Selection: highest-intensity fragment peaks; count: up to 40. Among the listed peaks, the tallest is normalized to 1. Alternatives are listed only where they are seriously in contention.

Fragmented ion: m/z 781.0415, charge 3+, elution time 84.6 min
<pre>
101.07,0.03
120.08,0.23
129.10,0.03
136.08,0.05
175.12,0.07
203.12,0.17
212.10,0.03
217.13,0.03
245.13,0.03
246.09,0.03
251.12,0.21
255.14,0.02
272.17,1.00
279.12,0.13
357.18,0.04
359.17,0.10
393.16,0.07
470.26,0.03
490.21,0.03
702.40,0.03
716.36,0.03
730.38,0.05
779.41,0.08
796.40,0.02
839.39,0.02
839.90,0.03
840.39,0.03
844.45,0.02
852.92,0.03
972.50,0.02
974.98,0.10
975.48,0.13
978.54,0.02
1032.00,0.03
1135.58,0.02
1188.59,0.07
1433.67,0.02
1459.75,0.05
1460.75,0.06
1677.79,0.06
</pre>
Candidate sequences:
1. FMNPFNMPNLYQKLESDPR: 99%
Formula: C105H157N27O30S2 | Calculated monoisotopic mass: 2340.1031 Da | Precursor error: -0.2 ppm | Backbone bonds with an ion: 11 of 18 | Taxon: Homo sapiens
Peak annotations:
imm. Q 101.07
imm. F 120.08
imm. Y 136.08
y1 175.12
int(NP) 212.10
int(PF-CO) 217.13
int(PF) 245.13
int(MN) 246.09
a2 251.12
y2-NH3 255.14
y2 272.17
b2 279.12
int(NPF) 359.17
b3 393.16
b4 490.21
y6 716.36
y12++ 730.38
y7 844.45
y14++ 852.92
y8 972.50
y16++ 974.98
y16++ M+1 975.48
y17++ 1032.00
y9 1135.58
y12 1459.75
y12 M+1 1460.75

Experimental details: Biological source: Homo sapiens. Sample conditions: extract: whole proteome; method: triplex SILAC (light/medium/heavy), basic reversed-phase fractionation, Q Exactive; silac mix: light lenalidomide 1 uM, medium lenalidomide 10 uM, heavy DMSO; fraction: 08. Protein digestion was performed with trypsin. Which fragmentation method? HCD.